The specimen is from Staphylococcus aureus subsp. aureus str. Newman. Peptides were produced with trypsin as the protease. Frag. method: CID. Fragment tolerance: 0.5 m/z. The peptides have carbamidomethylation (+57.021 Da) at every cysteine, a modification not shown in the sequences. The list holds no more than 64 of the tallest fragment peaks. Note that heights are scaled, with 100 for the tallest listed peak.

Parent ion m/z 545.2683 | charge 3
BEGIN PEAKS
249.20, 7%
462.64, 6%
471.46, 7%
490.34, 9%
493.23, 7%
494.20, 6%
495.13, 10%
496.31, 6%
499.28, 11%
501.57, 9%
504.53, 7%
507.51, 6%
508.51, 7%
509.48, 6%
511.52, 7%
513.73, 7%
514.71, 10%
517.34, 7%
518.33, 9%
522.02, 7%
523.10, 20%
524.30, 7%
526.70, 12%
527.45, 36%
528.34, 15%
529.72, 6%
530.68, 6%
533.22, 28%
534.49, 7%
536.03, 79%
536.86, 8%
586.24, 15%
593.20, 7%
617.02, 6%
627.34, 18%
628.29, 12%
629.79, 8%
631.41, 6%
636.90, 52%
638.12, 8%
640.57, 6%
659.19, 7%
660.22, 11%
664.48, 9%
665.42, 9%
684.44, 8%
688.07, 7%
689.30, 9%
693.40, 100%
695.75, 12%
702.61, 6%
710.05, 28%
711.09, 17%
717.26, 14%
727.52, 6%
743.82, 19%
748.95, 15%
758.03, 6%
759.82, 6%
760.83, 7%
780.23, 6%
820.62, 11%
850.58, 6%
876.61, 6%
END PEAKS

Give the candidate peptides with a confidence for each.
1) FTITTTKDVYECR (prob. 0.99)

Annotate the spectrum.
y11^2+ = 693.40, y8^2+ = 536.03, y10^2+ = 636.90, y12^2+ = 743.82, y4 = 627.34, y9^2+ or b10^2+ = 586.24, b6 = 665.42, b2 = 249.20